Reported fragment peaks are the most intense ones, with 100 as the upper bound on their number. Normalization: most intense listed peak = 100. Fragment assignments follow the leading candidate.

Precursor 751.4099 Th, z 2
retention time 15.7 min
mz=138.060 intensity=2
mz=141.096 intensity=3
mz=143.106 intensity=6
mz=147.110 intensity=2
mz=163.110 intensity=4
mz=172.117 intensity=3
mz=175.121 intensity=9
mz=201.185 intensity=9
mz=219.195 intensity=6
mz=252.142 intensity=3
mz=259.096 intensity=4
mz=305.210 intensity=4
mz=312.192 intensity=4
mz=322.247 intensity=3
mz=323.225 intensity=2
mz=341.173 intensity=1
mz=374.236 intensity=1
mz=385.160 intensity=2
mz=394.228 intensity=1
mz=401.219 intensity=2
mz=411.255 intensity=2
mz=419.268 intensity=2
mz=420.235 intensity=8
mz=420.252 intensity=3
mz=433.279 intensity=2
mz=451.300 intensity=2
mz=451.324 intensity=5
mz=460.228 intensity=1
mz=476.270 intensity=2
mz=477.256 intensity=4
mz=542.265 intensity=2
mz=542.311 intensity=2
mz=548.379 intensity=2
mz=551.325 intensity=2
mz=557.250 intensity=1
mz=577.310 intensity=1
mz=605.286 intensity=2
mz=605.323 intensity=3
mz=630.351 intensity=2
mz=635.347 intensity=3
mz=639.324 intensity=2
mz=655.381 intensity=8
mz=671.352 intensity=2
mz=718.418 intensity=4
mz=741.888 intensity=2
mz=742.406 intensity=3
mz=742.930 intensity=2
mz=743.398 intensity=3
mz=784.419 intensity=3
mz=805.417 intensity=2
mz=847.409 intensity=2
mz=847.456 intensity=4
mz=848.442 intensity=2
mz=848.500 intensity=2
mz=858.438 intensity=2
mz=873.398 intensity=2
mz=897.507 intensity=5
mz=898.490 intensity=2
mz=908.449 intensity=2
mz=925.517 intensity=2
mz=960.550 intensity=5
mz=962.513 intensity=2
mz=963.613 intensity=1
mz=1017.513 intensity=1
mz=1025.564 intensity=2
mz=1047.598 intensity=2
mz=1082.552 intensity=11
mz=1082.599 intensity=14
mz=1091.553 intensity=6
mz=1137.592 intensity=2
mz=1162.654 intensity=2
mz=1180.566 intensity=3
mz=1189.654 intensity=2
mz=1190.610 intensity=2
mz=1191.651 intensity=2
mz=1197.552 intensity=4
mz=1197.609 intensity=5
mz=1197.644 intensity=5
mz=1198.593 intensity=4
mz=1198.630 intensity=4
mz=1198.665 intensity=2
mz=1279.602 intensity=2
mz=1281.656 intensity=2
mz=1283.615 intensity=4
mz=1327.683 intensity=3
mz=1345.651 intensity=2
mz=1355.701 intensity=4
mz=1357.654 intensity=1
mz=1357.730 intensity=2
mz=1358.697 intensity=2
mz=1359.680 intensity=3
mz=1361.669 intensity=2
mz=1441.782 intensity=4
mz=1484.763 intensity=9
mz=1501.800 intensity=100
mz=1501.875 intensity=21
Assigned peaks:
mz,ion
175.121,y1
394.228,y3-NH3
411.255,y3
420.235,b1
477.256,b2
605.323,b3
655.381,y5
718.418,b4
742.406,precursor-H2O++
784.419,y6
847.456,b5
897.507,y7
960.550,b6
1025.564,y8
1082.599,y9
1091.553,b7
1327.683,b9
Peptide matches:
1. [iTRAQ8plex]-DGQLELMVHR | 0.65
2. [iTRAQ8plex]-DGQIELMVHR | 0.30
These differ only by I and L, which have the same mass.
Measured neutral mass: 1500.805 Da

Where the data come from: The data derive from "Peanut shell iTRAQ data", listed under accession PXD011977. Species sampled: Arachis hypogaea. Experimental condition: run type: fraction series; material: shell; extract: high-pH reversed-phase peptide fraction; itraq channels: mixed treatment conditions. Protein digestion was performed with trypsin. Acquisition was done on TripleTOF 5600.